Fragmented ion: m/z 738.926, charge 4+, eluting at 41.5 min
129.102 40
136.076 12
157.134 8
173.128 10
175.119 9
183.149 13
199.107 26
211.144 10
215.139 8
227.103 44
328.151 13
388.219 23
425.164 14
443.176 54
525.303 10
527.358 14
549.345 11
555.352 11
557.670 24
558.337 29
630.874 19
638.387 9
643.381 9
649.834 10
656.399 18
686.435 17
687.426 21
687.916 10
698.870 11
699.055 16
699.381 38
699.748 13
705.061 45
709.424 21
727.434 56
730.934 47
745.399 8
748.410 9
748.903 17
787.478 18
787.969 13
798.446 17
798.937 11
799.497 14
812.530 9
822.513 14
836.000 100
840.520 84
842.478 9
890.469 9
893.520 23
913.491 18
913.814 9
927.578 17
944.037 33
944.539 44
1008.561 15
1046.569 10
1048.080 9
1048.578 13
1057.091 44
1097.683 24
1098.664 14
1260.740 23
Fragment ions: 175.119 y(1) +R; 558.337 y(5); 686.435 y(6) +K; 927.578 y(8) +QL; 1097.683 y(10) +GL; 549.345 y(10)++; 1260.740 y(11) +Y; 630.874 y(11)++; 687.426 y(12)++ +L; 730.934 y(13)++ +S; 787.478 y(14)++ +L; 836.000 y(15)++ +P; 557.670 y(15)+++; 893.520 y(16)++ +D; 944.037 y(17)++ +T; 1008.561 y(18)++ +E; 1057.091 y(19)++ +P; 705.061 y(19)+++; 555.352 b(5); 656.399 b(6) +T; 727.434 b(7) +A; 840.520 b(8) +I; 1048.080 y(19)-H2O++; 1048.578 y(19)-NH3++; 638.387 b(6)-H2O; 709.424 b(7)-H2O; 822.513 b(8)-H2O; 525.303 b(10)-NH3++; 157.134 a(2); 527.358 a(5); 812.530 a(8); 183.149 internal-IP-CO; 199.107 internal-PE-CO; 211.144 internal-IP; 215.139 internal-LT; 227.103 internal-PE; 328.151 internal-PET; 443.176 internal-PETD; 136.076 immonium Y; 944.539 y(17)++ isotope
Assignment: ALEKLTAIPETDPLSLYGLQLKAQLAR (prob. 0.99)
Modified residues: none | Elemental formula: C134H226N34O40 | Calculated mass: 2951.6696 Da | Share of listed intensity explained: 74% | Backbone bonds with an ion: 17 of 26 | Measured neutral mass: 2951.675 Da | Order not fixed by the main ion series: A1-L5, G18-L19, Q20-L21, A23-A26

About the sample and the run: The biological material was derived from Akkermansia muciniphila ATCC BAA-835. Sample details: strain: MucT (ATCC BAA-835); material: cells; medium: basal medium; treatment: vehicle control; time: 12 h. Cleaved with trypsin. Which instrument and fragmentation? Orbitrap Exploris 480 and HCD.